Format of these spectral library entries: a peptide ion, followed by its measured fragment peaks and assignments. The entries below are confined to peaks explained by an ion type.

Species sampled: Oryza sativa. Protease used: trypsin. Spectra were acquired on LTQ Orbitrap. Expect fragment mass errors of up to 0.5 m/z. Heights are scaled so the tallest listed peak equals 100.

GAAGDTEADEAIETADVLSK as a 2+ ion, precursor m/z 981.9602
372.17/8 [b5]
561.15/13 [y5]
584.21/15 [b7-H2O]
602.35/8 [b7]
733.55/33 [y7]
844.47/20 [y8-H2O]
862.39/100 [y8]
863.49/24 [y8 13C]
882.12/34 [y17++]
899.27/18 [b10-H2O]
900.39/12 [b10-H2O 13C]
917.78/49 [y18++]
957.49/16 [y9-H2O]
970.34/13 [b11-H2O]
1046.28/30 [y10]
1047.38/11 [y10 13C]
1083.31/18 [b12-H2O]
1101.22/48 [b12]
1175.31/15 [y11]
1290.54/22 [y12]
1361.57/33 [y13]
1362.49/18 [y13 13C]
1490.53/15 [y14]
1591.44/13 [y15]
1616.47/27 [b17]
Assignment confidence: 99%

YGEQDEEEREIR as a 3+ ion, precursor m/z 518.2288
221.08/5 [b2]
288.34/6 [y2]
351.96/13 [y5++]
416.34/5 [y6++]
480.98/18 [y7++]
538.58/23 [y8++]
602.32/17 [y9++]
658.12/14 [y10-H2O++]
666.73/32 [y10++]
695.52/100 [y11++]
Assignment confidence: 99%

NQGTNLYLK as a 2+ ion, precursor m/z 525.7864
225.11/3 [b2-H2O]
225.99/12 [b2-NH3]
243.14/25 [b2 or y2-NH3]
423.36/6 [y3]
468.64/7 [y8++]
516.95/42 [prec-H2O++]
628.28/2 [b6]
650.34/6 [y5]
751.39/6 [y6]
790.36/6 [y7-H2O]
808.43/100 [y7]
809.41/4 [y7 13C]
876.45/3 [a8]
887.32/6 [b8-NH3]
904.29/2 [b8]
Assignment confidence: 99%

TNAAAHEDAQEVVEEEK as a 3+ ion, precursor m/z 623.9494
216.18/7 [b2]
287.06/4 [b3]
405.27/8 [y3]
486.22/5 [y8-H2O++]
495.43/4 [y8++]
505.06/17 [b10++ or y13+++]
516.29/9 [y4-H2O]
534.18/27 [y4]
552.44/11 [y15+++]
569.68/56 [b11++]
610.18/23 [b12-H2O++]
633.36/13 [y5]
634.35/4 [y5 13C]
668.70/15 [b13++]
732.35/43 [y6]
756.81/8 [y13++]
792.31/20 [y14++ or b8-H2O]
798.07/6 [b15++]
810.22/7 [b8]
819.36/15 [y15-NH3++ or y15-H2O++]
828.07/100 [y15++]
861.31/38 [y7]
881.34/13 [b9]
882.27/4 [b9 13C]
885.04/5 [y16++]
1009.32/7 [b10]
1138.42/4 [b11]
Assignment confidence: 99%

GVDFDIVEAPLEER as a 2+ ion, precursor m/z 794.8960
304.34/3 [y2]
433.26/2 [y3]
516.18/5 [b5-H2O]
629.36/3 [b6-H2O]
643.46/100 [y5]
647.31/35 [b6]
714.45/78 [y6]
728.31/10 [b7-H2O]
746.28/35 [b7]
843.41/76 [y7]
847.51/9 [a8]
857.34/7 [b8-H2O]
875.32/40 [b8]
928.33/11 [b9-H2O]
942.49/66 [y8]
946.27/59 [b9]
1055.57/22 [y9]
1056.60/6 [y9 13C]
1156.56/4 [b11]
1170.67/7 [y10]
Assignment confidence: 99%